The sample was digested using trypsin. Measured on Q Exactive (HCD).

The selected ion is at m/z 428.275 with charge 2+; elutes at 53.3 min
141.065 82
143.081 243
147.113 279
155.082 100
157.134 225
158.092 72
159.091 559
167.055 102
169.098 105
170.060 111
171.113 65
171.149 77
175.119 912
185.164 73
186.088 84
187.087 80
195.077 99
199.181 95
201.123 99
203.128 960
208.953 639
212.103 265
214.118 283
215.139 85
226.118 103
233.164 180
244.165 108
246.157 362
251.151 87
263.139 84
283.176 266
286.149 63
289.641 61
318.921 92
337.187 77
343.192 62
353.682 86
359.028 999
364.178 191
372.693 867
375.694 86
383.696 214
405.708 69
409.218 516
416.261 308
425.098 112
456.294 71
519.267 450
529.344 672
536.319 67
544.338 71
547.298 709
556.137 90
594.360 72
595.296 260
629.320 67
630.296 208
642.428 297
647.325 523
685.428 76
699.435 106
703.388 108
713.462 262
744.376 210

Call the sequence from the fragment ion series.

A precursor at m/z 428.275 with charge 2+ means a neutral mass of 854.535 Da.

y series, read from the C-terminus, starting from water plus a proton (19.018):
y1 175.119: +156.101 = R
y3 416.261: +241.142 = possibly L/I + Q (order not shown)
y4 529.344: +113.083 = L/I
y5 642.428: +113.084 = L/I
y6 713.462: +71.034 = A
Subtracting the last y ion from MH+: 142.08 = a mass that would fit A + A

The b-ion series, read from the N-terminus, with a start of 1.007 (one proton):
b2 143.081: +142.074 = a mass that would fit A + A
b3 214.118: +71.037 = A

Reading, N- to C-terminus: <142.074>ALL<241.142>R (unresolved stretches are given as masses). L is written for L/I.

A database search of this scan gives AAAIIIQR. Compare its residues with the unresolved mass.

142.074 = AA (calculated 142.074)
241.142 = IQ (calculated 241.143)
Total: 854.534 Da calculated, 854.535 Da from the precursor.

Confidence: confident, 99%
What each peak is: 143.08 -> b2 | 158.09 -> y1-NH3 | 175.12 -> y1 | 214.12 -> b3 | 286.15 -> y2-NH3 | 416.26 -> y3 | 529.34 -> y4 | 642.43 -> y5 | 713.46 -> y6